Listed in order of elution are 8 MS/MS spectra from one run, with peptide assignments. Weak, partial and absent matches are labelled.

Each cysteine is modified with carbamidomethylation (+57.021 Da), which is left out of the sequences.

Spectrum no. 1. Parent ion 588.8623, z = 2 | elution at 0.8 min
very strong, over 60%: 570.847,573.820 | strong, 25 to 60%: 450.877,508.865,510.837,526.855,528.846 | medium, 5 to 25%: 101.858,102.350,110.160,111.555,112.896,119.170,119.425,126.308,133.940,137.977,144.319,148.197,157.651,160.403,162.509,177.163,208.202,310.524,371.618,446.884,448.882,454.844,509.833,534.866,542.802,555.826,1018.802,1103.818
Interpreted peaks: none made
Interpretation: no confident match

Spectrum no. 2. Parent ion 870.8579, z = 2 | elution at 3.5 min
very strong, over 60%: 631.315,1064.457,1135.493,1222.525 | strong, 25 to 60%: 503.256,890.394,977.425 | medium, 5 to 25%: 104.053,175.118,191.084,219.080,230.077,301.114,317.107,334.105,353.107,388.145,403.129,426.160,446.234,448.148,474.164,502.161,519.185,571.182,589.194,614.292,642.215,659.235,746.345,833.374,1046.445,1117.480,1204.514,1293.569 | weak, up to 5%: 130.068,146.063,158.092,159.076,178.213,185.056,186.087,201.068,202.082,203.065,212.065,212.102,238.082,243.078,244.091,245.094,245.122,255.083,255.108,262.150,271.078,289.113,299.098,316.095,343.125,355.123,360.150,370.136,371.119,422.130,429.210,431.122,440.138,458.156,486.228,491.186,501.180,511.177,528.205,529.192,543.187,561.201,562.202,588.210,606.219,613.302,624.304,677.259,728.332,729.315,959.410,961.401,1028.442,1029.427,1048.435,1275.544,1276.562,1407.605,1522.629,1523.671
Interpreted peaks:
175.118,y1
262.150,y2
446.234,y4
503.256,y5
631.315,y6
746.345,y7
833.374,y8
890.394,y9
977.425,y10
1064.457,y11
1135.493,y12
1222.525,y13
1293.569,y14
1407.605,y15
1522.629,y16
219.080,b2
334.105,b3
448.148,b4
519.185,b5
606.219,b6
677.259,b7
158.092,y1-NH3
245.122,y2-NH3
429.210,y4-NH3
486.228,y5-NH3
613.302,y6-H2O
614.292,y6-NH3
728.332,y7-H2O
729.315,y7-NH3
959.410,y10-H2O
1046.445,y11-H2O
1117.480,y12-H2O
1204.514,y13-H2O
1275.544,y14-H2O
201.068,b2-H2O
316.095,b3-H2O
431.122,b4-NH3
501.180,b5-H2O
502.161,b5-NH3
588.210,b6-H2O
589.194,b6-NH3
191.084,a2
159.076,int AS
185.056,int SD-H2O
186.087,int NA
202.082,int DN-CO
203.065,int SD
230.077,int DN
244.091,int DQ
299.098,int SDN-H2O
301.114,int DNA
317.107,int SDN
388.145,int SDNA
104.053,imm(M)
Interpretation: MSDNASASSGSDQGPSSR
Confidence: 0.99

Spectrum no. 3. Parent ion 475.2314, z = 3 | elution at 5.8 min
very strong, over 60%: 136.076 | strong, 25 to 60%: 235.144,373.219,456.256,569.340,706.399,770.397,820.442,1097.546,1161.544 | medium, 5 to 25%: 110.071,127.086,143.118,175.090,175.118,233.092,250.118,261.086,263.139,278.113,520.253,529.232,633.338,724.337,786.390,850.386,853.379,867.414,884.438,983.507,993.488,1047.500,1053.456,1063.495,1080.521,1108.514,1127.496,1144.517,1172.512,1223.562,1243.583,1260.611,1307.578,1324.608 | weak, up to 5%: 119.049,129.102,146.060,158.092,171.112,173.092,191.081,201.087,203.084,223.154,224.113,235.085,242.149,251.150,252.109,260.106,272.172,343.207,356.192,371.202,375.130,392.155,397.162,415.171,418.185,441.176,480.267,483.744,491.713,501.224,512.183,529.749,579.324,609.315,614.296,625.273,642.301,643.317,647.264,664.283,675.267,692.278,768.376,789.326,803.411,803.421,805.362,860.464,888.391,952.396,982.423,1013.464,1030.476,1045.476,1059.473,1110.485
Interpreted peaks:
175.118,y1
272.172,y2
343.207,y3
480.267,y4
609.315,y5
724.337,y6
853.379,y7
982.423,y8
491.713,y8 2+
1053.456,y9
1223.562,y11
158.092,y1-NH3
418.185,y7-H2O 2+
110.071,imm(H)
Interpretation: TVGLAEEDEHAPR
Confidence: 0.90

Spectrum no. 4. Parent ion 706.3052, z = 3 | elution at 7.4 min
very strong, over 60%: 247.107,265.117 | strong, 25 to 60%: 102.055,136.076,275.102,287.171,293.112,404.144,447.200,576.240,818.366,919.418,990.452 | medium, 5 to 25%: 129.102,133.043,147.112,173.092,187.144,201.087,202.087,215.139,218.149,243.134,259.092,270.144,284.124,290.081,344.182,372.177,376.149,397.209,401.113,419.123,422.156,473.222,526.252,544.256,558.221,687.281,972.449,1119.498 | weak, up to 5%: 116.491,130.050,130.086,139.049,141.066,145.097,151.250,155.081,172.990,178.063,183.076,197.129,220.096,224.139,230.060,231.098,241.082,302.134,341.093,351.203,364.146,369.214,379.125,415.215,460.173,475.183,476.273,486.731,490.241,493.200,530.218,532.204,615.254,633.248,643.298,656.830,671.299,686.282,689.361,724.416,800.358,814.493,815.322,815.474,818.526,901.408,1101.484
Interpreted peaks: none made
Interpretation: no peptide assigned

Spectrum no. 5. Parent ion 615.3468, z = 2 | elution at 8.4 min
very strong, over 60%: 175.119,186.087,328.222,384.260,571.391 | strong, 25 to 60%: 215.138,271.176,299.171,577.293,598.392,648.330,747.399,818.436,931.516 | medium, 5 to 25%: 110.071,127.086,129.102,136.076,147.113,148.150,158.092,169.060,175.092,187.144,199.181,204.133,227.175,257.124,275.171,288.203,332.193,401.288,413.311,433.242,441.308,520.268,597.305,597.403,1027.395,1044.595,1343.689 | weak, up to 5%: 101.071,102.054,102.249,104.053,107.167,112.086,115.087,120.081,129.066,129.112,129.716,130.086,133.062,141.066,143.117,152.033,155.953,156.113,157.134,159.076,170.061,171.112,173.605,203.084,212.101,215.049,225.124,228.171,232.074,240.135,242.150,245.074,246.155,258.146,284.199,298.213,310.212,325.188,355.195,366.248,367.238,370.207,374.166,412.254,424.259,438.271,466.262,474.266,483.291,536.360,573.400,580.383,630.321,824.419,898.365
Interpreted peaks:
147.113,y1
204.133,y2
275.171,y3
332.193,y4
433.242,y5
520.268,y6
577.293,y7
648.330,y8
747.399,y9
818.436,y10
931.516,y11
466.262,y11 2+
1044.595,y12
186.087,b2
299.171,b3
412.254,b4
483.291,b5
129.102,y1-H2O
130.086,y1-NH3
258.146,y3-NH3
630.321,y8-H2O
169.060,b2-NH3
158.092,a2
271.176,a3
384.260,a4
242.150,int AVA
284.199,int LAV
298.213,int LLA
101.071,imm(Q)
Interpretation: GQLLAVAGSTGAGK
Confidence: 0.99

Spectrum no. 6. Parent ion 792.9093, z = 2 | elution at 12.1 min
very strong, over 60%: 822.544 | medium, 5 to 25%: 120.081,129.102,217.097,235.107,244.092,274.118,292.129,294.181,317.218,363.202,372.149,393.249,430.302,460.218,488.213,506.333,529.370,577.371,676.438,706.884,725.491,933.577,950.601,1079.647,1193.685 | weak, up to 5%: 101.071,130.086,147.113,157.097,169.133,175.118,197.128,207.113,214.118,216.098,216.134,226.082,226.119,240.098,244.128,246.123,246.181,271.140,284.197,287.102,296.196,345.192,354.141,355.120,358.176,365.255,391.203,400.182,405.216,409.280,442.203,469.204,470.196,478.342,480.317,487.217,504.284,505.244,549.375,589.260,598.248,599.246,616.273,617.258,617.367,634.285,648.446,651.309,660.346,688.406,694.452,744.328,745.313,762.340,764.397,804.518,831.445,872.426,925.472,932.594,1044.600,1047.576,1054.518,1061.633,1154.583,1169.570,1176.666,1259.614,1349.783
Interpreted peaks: none made
Interpretation: unidentified

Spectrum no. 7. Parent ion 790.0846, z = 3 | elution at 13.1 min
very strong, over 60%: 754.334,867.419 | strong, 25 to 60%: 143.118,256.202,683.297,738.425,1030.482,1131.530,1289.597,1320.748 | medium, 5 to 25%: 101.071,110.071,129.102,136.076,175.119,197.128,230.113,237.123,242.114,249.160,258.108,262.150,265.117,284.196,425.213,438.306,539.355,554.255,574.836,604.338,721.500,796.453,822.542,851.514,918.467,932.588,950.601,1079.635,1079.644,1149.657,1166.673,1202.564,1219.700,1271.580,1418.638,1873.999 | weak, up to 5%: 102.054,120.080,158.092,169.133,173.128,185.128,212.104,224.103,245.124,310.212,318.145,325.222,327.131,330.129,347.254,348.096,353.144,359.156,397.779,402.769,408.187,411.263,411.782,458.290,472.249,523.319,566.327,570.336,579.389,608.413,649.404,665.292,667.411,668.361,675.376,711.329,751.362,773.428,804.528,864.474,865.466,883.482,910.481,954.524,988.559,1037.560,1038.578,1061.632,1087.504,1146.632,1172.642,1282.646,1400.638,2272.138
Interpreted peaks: none made
Interpretation: no reliable match

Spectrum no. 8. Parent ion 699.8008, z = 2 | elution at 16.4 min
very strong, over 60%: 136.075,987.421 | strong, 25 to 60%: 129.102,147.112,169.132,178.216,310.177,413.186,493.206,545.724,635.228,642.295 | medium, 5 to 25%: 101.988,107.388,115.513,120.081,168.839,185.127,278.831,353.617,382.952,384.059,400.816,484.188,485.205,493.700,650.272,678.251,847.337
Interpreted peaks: none made
Interpretation: none found

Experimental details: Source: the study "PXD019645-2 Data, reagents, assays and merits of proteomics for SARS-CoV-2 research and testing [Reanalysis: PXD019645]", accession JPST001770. The peptides come from proteins digested with trypsin. The spectra were recorded on Orbitrap Fusion Lumos.